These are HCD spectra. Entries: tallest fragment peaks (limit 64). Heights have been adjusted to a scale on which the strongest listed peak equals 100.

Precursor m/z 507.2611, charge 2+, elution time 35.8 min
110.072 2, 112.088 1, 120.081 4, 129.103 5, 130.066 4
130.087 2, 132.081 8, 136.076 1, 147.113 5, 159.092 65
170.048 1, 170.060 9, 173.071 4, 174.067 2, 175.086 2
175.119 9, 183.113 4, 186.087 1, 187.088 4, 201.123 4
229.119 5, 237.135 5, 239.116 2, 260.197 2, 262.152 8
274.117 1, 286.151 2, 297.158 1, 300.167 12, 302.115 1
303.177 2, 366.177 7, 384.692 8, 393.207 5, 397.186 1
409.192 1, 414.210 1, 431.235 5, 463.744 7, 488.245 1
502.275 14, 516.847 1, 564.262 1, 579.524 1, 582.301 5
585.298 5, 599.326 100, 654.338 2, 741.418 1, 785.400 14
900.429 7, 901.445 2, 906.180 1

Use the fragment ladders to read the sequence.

The precursor, m/z 507.2611 with charge state 2+, has neutral mass 1012.508 Da.

y series, read from the C-terminus, beginning at water plus a proton (19.018):
y1 175.119: +156.101 = R
y2 303.177: +128.058 = Q
y3 431.235: +128.058 = Q
y4 502.275: +71.040 = A
y5 599.326: +97.051 = P
y6 785.400: +186.074 = W
y7 900.429: +115.029 = D
What is left from the last y ion to MH+: 113.09 = L/I

The match is LDWPAQQR (calculated mass 1012.509 Da). The masses do not tell L from I, so that choice is not read from the ladders.

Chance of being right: 99%
Peak assignments:
175.12	y1
303.18	y2
431.24	y3
502.28	y4
599.33	y5
300.17	y5++
785.40	y6
393.21	y6++
900.43	y7
229.12	b2
286.15	y2-NH3
414.21	y3-NH3
582.30	y5-NH3
384.69	y6-NH3++
397.19	b3-H2O
201.12	a2
274.12	internal DW-CO
297.16	internal PAQ
302.12	internal DW
112.09	imm(R-NH3)
159.09	imm(W)